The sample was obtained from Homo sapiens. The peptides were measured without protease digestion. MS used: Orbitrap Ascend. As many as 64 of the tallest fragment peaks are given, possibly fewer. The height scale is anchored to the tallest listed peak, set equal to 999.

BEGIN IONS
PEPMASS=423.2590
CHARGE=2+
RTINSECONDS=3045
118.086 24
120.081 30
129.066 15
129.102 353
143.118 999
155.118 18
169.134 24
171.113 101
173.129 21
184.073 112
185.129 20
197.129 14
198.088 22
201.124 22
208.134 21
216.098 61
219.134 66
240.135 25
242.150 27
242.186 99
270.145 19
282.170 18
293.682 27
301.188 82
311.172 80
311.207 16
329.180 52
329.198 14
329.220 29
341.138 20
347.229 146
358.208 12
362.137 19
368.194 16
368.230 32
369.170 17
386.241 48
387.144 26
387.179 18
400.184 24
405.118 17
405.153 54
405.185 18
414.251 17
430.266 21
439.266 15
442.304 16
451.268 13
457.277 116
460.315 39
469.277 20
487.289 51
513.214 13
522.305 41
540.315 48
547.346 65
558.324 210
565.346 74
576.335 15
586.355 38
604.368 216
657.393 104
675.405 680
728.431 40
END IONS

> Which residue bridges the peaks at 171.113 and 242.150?
The separation is 71.037, consistent with alanine (A) at residue mass 71.037.

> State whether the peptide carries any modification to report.
None to report.

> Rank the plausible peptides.
- GIAGSLKTV - very strong, 99%

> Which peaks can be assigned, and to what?
  118.086 y1
  129.066 internal-AG
  143.118 a2
  171.113 b2
  185.129 internal-IA
  198.088 internal-AGS-H2O
  201.124 y2-H2O
  216.098 internal-AGS
  219.134 y2
  242.150 b3
  242.186 internal-LK
  293.682 y6-H2O(2+)
  329.180 internal-IAGS
  329.198 y7-H2O(2+)
  329.220 y3-H2O
  347.229 y3
  368.194 b5-H2O
  386.241 internal-GSLK
  414.251 precursor-H2O(2+)
  430.266 internal-SLKT
  442.304 y4-H2O
  460.315 y4
  547.346 y5
  586.355 y6-H2O
  604.368 y6
  657.393 y7-H2O
  675.405 y7
  728.431 b8

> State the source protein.
Protein Jumonji (JARID2, Q92833), residues 51 to 59.